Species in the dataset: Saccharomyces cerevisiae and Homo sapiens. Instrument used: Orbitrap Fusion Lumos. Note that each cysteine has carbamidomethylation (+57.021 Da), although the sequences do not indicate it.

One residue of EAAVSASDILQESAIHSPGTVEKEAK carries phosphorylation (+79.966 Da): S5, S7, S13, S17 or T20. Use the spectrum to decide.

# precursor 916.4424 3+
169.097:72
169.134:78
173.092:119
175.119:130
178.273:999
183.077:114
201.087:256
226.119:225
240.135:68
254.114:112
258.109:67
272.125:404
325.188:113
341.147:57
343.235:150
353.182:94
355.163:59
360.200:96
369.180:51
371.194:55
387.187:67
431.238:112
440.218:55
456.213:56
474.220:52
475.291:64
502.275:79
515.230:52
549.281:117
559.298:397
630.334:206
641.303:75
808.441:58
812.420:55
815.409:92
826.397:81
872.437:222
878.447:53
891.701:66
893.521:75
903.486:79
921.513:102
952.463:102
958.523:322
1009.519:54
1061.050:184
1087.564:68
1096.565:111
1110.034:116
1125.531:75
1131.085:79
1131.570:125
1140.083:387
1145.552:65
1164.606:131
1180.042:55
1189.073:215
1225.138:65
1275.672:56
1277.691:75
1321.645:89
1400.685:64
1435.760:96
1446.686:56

Site assignment: S17 (EAAVSASDILQESAIHS[+79.9663]PGTVEKEAK). A modification at S17 accounts for y8++ at 431.238 and y9 at 958.523, whereas one at T20 does not. The site that agrees with y10 at 1125.531 and y13 at 1446.686 is S17 and not S13. S17 accounts for y17++ at 952.463, y10 at 1125.531 and y13 at 1446.686, which S7 cannot do.

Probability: 99%
Labelled peaks: a2 = 173.092; b2-H2O = 183.077; b2 = 201.087; b3-H2O = 254.114; internal QE = 258.109; b3 = 272.125; b4-H2O = 353.182; internal EKE-H2O = 369.180; b4 = 371.194; internal EKE = 387.187; y8++ = 431.238; b5-H2O = 440.218; y4 = 475.291; b9-H2O = 826.397; y17-H3PO4++ = 903.486; y17++ = 952.463; y9 = 958.523; y20-H3PO4++ = 1061.050; y21-H3PO4++ = 1096.565; y20++ = 1110.034; y10 = 1125.531; y22-H3PO4++ = 1140.083; y21++ = 1145.552; y11-H3PO4 = 1164.606; y22++ = 1189.073; y24-H3PO4++ = 1225.138; y12-H3PO4 = 1277.691; y14-H3PO4 = 1435.760; y13 = 1446.686